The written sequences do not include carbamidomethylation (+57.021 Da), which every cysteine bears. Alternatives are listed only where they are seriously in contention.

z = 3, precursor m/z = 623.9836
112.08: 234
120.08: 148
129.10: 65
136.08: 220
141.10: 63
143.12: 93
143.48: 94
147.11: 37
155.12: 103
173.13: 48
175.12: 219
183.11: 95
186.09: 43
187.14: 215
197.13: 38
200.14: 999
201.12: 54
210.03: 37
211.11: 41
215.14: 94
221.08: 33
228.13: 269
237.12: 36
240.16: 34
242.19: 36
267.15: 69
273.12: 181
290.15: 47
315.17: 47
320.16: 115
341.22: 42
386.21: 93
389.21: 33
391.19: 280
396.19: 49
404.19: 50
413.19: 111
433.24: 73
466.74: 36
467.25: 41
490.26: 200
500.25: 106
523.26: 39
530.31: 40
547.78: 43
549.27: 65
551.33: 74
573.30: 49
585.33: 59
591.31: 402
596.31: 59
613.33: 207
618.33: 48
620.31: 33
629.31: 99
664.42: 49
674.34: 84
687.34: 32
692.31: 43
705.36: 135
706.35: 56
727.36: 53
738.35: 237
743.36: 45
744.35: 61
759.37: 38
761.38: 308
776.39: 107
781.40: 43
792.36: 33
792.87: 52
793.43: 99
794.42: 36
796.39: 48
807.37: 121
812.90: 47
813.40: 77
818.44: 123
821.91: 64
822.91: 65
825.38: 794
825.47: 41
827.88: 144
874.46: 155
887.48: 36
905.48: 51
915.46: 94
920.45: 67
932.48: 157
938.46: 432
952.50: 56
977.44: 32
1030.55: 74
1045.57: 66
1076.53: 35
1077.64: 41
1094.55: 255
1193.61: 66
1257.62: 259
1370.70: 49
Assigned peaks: 175.12 -> y(1) | 290.15 -> y(2) | 391.19 -> y(3) | 490.26 -> y(4) | 591.31 -> y(5) | 738.35 -> y(6) | 825.38 -> y(7) | 413.19 -> y(7)^2 | 938.46 -> y(8) | 1094.55 -> y(9) | 547.78 -> y(9)^2 | 1257.62 -> y(10) | 629.31 -> y(10)^2 | 1370.70 -> y(11) | 821.91 -> y(14)^2 | 228.13 -> b(2) | 315.17 -> b(3) | 500.25 -> b(5) | 613.33 -> b(6) | 776.39 -> b(7) | 932.48 -> b(8) | 466.74 -> b(8)^2 | 1045.57 -> b(9) | 273.12 -> y(2)-NH3 | 237.12 -> y(4)-NH3^2 | 573.30 -> y(5)-H2O | 674.34 -> y(6)-CH4SO | 761.38 -> y(7)-CH4SO | 807.37 -> y(7)-H2O | 404.19 -> y(7)-H2O^2 | 874.46 -> y(8)-CH4SO | 920.45 -> y(8)-H2O | 1030.55 -> y(9)-CH4SO | 1076.53 -> y(9)-H2O | 1193.61 -> y(10)-CH4SO | 620.31 -> y(10)-H2O^2 | 812.90 -> y(14)-H2O^2 | 211.11 -> b(2)-NH3 | 596.31 -> b(6)-NH3 | 759.37 -> b(7)-NH3 | 915.46 -> b(8)-NH3 | 200.14 -> a(2) | 585.33 -> a(6) | 173.13 -> internal IS-CO | 183.11 -> internal IS-H2O | 186.09 -> internal GQ | 201.12 -> internal IS | 320.16 -> internal YK[Formyl] | 386.21 -> internal ISGQ | 433.24 -> internal IYK[Formyl] | 136.08 -> imm(Y) | 467.25 -> b(8)^2 iso1 | 813.40 -> y(14)-H2O^2 iso1
Putative IDs:
* NISGQIYK[Formyl]ISM[Oxidation]TVTDR: 0.90
PTMs: formylation on K8 and oxidation on M11
Elemental formula: C79H132N22O28S
Calculated mass: 1868.9302 Da
Matched intensity: 72%
Cleavages seen: 13 of 15
Organism: Caenorhabditis elegans
Precursor neutral mass: 1868.929 Da
Stretches of unproven order: N1-I2, G4-Q5

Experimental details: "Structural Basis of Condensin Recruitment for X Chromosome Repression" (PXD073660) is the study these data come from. The material is from Caenorhabditis elegans. Experimental condition: treatment: BS3 cross-linking; dose: 0.5 mM BS3; extract: in-gel trypsin digest of cross-linked bands. Enzymatic digestion was performed using trypsin. What were the spectra measured on? Orbitrap Ascend.